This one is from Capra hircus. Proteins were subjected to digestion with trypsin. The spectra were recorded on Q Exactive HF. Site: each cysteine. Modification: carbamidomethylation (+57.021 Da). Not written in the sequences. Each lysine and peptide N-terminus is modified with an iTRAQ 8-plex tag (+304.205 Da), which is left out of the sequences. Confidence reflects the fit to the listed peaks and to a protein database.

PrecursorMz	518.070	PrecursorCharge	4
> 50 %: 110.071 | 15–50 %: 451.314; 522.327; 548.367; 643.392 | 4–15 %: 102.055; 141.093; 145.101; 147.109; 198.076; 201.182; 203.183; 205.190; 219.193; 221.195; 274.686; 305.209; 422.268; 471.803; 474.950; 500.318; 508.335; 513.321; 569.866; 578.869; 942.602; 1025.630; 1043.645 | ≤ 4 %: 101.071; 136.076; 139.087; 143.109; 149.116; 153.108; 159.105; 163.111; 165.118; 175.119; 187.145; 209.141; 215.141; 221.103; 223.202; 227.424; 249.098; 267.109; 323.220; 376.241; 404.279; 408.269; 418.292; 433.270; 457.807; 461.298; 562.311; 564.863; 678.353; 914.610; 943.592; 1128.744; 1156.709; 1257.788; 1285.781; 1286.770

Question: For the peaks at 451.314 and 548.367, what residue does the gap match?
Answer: The gap equals 97.053 and corresponds to proline (P), which has a residue mass of 97.053.

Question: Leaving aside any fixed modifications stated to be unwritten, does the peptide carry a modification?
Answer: No modification to report.

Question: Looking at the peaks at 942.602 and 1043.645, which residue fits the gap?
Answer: Gap 101.043: threonine (T), residue mass 101.048.

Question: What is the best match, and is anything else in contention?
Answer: IRPTAVTLEHVPK, confident

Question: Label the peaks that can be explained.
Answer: 102.06: immonium E, 110.07: immonium H, 249.10: internal EH-H2O, 267.11: internal EH, 274.69: y2^2, 305.21: tag ion, 418.29: b1, 422.27: b5^2, 433.27: y9^3, 451.31: y1, 471.80: b6^2, 474.95: b10^3, 513.32: b7-H2O^2, 522.33: b7^2, 548.37: y2, 569.87: b8-H2O^2, 578.87: b8^2, 643.39: b9^2, 914.61: a6, 942.60: b6, 1025.63: b7-H2O, 1043.65: b7, 1285.78: b9

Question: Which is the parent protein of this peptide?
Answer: SUN domain-containing protein (A0A8C2SH25), residues 700 to 712; number of other genes with the same peptide: 2.

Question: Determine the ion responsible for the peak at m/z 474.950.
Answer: Peak m/z 474.950 -> b10^3: the first 10 residues (IRPTAVTLEH), charge 3+.

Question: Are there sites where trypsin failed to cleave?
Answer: It has none.

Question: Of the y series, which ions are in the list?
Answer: y1, y2 and y9.